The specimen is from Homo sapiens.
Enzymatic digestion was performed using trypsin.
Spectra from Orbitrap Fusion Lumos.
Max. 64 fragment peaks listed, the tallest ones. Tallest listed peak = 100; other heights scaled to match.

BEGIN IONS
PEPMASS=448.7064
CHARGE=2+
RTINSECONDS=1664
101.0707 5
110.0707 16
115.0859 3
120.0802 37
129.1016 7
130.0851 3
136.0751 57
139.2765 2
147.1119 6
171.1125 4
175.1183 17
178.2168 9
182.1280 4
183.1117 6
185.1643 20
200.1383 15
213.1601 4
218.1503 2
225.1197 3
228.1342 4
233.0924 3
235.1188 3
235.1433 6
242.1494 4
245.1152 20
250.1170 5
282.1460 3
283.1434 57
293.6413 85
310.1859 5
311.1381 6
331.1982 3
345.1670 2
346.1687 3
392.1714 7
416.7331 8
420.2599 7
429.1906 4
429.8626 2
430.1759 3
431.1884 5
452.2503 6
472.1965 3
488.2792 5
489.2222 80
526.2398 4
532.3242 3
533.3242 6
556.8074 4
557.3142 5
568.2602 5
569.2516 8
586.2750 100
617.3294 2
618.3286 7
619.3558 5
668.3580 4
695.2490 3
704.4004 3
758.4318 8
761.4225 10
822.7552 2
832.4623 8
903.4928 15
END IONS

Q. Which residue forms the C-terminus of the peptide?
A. Residue: arginine (R).

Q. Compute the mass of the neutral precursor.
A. 895.398 Da, from (m/z − 1.00728) × 2.

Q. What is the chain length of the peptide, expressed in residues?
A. Length: 7 residues.

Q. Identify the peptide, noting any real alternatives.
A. FYPPGC(cam)R
Match probability: 95%

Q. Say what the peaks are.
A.
mz,ion
120.0802,imm(F)
136.0751,imm(Y)
175.1183,y1
245.1152,y4²⁺
283.1434,a2
293.6413,y5²⁺
311.1381,b2
392.1714,y3
472.1965,y4-NH3
489.2222,y4
569.2516,y5-NH3
586.2750,y5

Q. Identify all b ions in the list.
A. b2.

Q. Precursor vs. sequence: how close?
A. The calculated m/z equals 448.7078; accordingly, the error equals -3.1 ppm.

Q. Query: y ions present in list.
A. y1, y3, y4 and y5.